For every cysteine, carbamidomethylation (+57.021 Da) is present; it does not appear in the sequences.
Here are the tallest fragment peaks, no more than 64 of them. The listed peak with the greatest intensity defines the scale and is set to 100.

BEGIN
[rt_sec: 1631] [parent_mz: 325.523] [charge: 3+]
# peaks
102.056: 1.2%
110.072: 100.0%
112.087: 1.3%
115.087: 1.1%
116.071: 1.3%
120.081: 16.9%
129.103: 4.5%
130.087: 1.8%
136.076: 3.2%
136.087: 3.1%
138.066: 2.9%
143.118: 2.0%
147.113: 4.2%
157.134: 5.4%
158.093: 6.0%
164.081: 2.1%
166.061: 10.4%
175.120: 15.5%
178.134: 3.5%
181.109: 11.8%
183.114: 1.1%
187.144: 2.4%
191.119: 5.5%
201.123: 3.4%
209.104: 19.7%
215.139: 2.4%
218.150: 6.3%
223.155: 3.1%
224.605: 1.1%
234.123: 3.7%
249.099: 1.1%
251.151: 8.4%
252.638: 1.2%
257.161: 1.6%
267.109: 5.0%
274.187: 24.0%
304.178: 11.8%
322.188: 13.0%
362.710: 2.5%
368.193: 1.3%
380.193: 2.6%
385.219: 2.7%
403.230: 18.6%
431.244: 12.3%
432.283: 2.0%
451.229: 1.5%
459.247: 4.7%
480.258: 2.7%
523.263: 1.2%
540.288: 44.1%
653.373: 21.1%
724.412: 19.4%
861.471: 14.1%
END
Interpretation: IHALHEVR 65% / IHAIHEVR 30%
Peaks accounted for, taking the likeliest candidate: 175.120 y1; 274.187 y2; 403.230 y3; 540.288 y4; 653.373 y5; 724.412 y6; 362.710 y6++; 861.471 y7; 431.244 y7++; 251.151 b2; 322.188 b3; 158.093 y1-NH3; 257.161 y2-NH3; 385.219 y3-H2O; 523.263 y4-NH3; 304.178 b3-H2O; 223.155 a2; 181.109 int(HA-CO); 209.104 int(HA); 249.099 int(HE-H2O); 267.109 int(HE); 380.193 int(LHE); 451.229 int(ALHE); 459.247 int(HALH); 102.056 E immonium; 110.072 H immonium; 112.087 R-NH3 immonium

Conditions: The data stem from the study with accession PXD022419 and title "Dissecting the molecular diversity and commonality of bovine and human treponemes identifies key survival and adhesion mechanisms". Recorded for this sample: organism: Treponema pedis; material: cell pellet. Digestion was done with trypsin. Acquisition instrument: Q Exactive.